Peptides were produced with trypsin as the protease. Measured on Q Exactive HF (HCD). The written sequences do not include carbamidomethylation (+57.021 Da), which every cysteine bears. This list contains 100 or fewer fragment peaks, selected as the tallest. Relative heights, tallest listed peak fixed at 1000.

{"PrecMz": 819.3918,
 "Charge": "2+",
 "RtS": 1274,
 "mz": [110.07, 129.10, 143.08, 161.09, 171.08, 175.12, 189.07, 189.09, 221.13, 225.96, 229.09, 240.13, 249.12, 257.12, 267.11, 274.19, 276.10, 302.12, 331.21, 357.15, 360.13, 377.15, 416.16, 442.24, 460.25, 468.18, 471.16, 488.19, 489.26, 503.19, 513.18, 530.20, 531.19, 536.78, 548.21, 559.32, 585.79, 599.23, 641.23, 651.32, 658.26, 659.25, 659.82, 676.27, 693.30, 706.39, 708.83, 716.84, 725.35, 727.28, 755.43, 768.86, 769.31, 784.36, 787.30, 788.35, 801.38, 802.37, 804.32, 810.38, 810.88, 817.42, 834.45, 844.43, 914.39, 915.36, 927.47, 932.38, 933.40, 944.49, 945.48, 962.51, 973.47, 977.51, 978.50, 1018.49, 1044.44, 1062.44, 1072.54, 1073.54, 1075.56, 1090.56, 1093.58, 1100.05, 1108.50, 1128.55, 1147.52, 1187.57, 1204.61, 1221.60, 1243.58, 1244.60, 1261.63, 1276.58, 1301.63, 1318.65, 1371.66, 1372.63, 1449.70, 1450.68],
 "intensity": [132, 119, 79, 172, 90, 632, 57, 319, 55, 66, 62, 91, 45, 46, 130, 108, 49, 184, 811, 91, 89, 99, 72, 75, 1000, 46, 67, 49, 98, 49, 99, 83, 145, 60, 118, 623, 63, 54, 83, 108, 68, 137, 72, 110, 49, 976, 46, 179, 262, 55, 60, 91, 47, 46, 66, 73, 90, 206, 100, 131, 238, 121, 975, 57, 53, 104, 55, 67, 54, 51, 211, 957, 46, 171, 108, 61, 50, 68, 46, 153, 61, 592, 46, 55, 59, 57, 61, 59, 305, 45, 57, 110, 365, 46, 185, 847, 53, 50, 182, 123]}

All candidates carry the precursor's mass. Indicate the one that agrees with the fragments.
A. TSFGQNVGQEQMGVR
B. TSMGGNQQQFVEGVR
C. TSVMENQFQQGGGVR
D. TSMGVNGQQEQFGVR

B, peptide TSMGGNQQQFVEGVR.

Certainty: secure, 99%
Assigned peaks:
  460.25 y4
  706.39 y6
  834.45 y7
  962.51 y8
  1318.65 y12
  331.21 y3
  175.12 y1
  559.32 y5
  1090.56 y9
  1261.63 y11
  189.09 b2
  1204.61 y10
  725.35 y13^2
  810.88 prec-NH3^2
  945.48 y8-NH3
  1301.63 y12-NH3
  302.12 b3-H2O
  1449.70 y13
  716.84 y13-NH3^2
  161.09 a2
  1073.54 y9-NH3
  531.19 b6-NH3
  659.25 b7-NH3
  810.38 prec-H2O^2
  817.42 y7-NH3
  548.21 b6
  676.27 b7
  1244.60 y11-NH3
  651.32 y12-NH3^2
  274.19 y2
  915.36 b9-NH3
  804.32 b8
  377.15 b4
  357.15 internal GGNQ
  768.86 y14^2
  171.08 b2-H2O
  360.13 internal MGGN
  530.20 b6-H2O
  442.24 y4-H2O
  416.16 b5-H2O
  659.82 y12^2
  1062.44 b10-NH3
  658.26 b7-H2O
  787.30 b8-NH3
  229.09 internal GGN
  536.78 y9-H2O^2
  1187.57 y10-NH3
  189.07 internal MG
  944.49 y8-H2O
  276.10 internal SMG
  257.12 internal QQ
  1072.54 y9-H2O